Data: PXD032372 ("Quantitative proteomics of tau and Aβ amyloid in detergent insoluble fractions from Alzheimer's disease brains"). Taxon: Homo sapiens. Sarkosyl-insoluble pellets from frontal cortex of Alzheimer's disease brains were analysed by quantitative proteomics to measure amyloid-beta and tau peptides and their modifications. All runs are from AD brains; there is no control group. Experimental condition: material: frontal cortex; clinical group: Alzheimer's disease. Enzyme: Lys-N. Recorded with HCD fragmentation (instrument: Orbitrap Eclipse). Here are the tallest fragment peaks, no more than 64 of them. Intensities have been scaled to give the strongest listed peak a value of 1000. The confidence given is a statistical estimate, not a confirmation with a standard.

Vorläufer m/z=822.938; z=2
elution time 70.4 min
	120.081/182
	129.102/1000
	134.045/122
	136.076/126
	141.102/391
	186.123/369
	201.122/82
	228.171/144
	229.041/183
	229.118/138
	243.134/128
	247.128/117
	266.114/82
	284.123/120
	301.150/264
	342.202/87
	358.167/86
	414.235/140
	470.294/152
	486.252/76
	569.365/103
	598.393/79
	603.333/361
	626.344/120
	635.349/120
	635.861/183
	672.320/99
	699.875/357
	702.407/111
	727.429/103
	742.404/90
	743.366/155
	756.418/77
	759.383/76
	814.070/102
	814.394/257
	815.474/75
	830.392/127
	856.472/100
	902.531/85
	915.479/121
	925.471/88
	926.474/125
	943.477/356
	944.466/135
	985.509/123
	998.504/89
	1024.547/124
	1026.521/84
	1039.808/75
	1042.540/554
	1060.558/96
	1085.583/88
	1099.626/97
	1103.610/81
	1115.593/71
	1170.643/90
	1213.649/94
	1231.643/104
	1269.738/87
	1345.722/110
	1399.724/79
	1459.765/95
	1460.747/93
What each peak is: 134.045 y1, 247.128 y2, 603.333 y5, 702.407 y6, 815.474 y7, 902.531 y8, 1231.643 y11, 1459.765 y13, 186.123 b1, 301.150 b2, 414.235 b3, 672.320 b5, 743.366 b6, 830.392 b7, 943.477 b8, 1042.540 b9, 1170.643 b10, 635.349 b11++, 699.875 b12++, 756.418 b13++, 229.118 y2-H2O, 358.167 y3-H2O, 1085.583 y10-NH3, 1213.649 y11-H2O, 284.123 b2-NH3, 925.471 b8-H2O, 1024.547 b9-H2O, 626.344 b11-H2O++, 915.479 a8, 201.122 int SL, 228.171 int VK, 243.134 int IE, 342.202 int VEL, 470.294 int KVEL
Possible peptides:
1) (+57.02)-KDIEEASLVKVELD | 60%
2) K(+57.02)DIEEASLVKVELD | 20%
3) KD(+57.02)IEEASLVKVELD | 10%
Same sequence; the site is what is uncertain.
Organism: Homo sapiens
Neutral mass: 1643.861 Da